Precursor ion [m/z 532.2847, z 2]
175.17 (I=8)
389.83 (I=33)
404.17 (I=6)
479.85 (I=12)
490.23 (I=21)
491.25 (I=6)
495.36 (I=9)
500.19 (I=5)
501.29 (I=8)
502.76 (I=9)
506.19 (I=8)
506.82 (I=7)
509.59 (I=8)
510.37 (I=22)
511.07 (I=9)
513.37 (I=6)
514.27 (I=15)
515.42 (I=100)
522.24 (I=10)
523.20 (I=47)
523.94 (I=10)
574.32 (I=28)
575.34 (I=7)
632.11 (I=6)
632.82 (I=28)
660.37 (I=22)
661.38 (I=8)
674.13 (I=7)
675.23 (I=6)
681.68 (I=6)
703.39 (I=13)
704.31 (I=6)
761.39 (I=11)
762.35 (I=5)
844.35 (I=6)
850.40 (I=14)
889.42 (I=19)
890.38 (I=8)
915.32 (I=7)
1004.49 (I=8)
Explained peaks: {"175.17": "y1", "404.17": "y3", "490.23": "b3", "491.25": "b3 iso1", "500.19": "y4-NH3", "523.20": "precursor-H2O^2+", "574.32": "y5", "575.34": "y5 iso1", "660.37": "b5", "661.38": "b5 iso1", "703.39": "y6", "704.31": "y6 iso1", "761.39": "b6", "762.35": "b6 iso1", "850.40": "y7", "889.42": "b7", "890.38": "b7 iso1"}
Peptide: [+57.0215]-RFEGLTQR [leaning]
Measured neutral mass: 1062.555 Da

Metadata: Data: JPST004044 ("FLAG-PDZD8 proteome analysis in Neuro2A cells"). Species sampled: Mus musculus. Experimental condition: strain: Neuro2A; material: cells; extract: FLAG immunoprecipitate. The digest was prepared with trypsin. The measurements were made on LTQ Orbitrap. Fragment masses are of low resolution, good to about 0.5 m/z.